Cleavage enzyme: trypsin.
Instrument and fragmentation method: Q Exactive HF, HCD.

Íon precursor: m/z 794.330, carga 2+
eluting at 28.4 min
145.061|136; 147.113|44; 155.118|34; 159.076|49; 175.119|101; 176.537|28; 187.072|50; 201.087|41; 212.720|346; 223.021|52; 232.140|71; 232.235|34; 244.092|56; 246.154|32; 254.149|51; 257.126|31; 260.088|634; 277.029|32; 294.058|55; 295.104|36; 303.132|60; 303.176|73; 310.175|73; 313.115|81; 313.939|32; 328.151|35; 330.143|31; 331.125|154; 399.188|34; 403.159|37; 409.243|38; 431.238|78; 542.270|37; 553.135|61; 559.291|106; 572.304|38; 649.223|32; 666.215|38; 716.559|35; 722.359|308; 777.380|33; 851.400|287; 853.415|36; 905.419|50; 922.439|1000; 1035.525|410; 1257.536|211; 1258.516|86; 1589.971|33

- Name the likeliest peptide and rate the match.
  SGDAC[Cysteinyl]IAEYQQAGR, probable

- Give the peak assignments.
  175.119,y1
232.140,y2
303.176,y3
431.238,y4
559.291,y5
722.359,y6
851.400,y7
922.439,y8
1035.525,y9
1257.536,y10
145.061,b2
260.088,b3
331.125,b4
553.135,b5
542.270,y5-NH3
905.419,y8-NH3
313.115,b4-H2O
303.132,a4
159.076,internal DA-CO
187.072,internal DA
201.087,internal AE
244.092,internal GDA
257.126,internal QQ
294.058,internal AC[Cysteinyl]

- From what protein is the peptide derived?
  Bifunctional ligase/repressor BirA (birA, P06709, Escherichia coli), residues 103 to 116.

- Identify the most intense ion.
  That peak, m/z 922.439, is y8: the last 8 residues (AEYQQAGR), charge 1+.

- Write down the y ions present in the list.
  y1, y2, y3, y4, y5, y6, y7, y8, y9 and y10.